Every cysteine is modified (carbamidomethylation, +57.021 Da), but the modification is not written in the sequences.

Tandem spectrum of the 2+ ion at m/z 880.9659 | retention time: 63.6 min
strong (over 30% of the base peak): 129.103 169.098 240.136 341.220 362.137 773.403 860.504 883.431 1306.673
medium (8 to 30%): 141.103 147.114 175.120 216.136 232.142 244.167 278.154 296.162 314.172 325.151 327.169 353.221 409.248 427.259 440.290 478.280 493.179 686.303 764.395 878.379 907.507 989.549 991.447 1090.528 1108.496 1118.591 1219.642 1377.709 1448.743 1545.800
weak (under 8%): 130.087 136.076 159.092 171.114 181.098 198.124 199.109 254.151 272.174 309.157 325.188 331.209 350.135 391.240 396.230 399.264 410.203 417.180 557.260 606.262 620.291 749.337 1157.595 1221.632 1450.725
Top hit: SKPAASTEEPATLFVGR
Confidence in the match: 99%
Molecular formula: C77H125N21O26
Explained intensity: 46%
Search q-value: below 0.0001
Taxon: Candida albicans
Precursor neutral mass: 1759.917 Da
Peak labels: 141.103 -> int PA-CO; 169.098 -> int PA; 175.120 -> y1; 198.124 -> b2-H2O; 199.109 -> b2-NH3; 216.136 -> b2; 232.142 -> y2; 240.136 -> int PAA; 296.162 -> b3-NH3; 327.169 -> int PAAS; 331.209 -> y3; 478.280 -> y4; 557.260 -> int PAASTE; 764.395 -> y15-H2O++; 773.403 -> y15++; 860.504 -> y8; 989.549 -> y9; 1118.591 -> y10; 1219.642 -> y11; 1306.673 -> y12; 1377.709 -> y13; 1448.743 -> y14; 1545.800 -> y15

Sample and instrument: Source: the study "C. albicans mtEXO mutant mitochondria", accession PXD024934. This sample is of Candida albicans origin. The study examines how loss of the main mitochondrial RNA-degrading complex (mtEXO) changes the mitochondrial proteome of Candida albicans. Proteins from mitochondria isolated from mutant and control strains were compared by LC-MS/MS. Sample conditions: material: isolated mitochondria; extract: FASP trypsin digest. Digested with trypsin. Fragment spectra were generated by HCD and measured on LTQ Orbitrap Elite.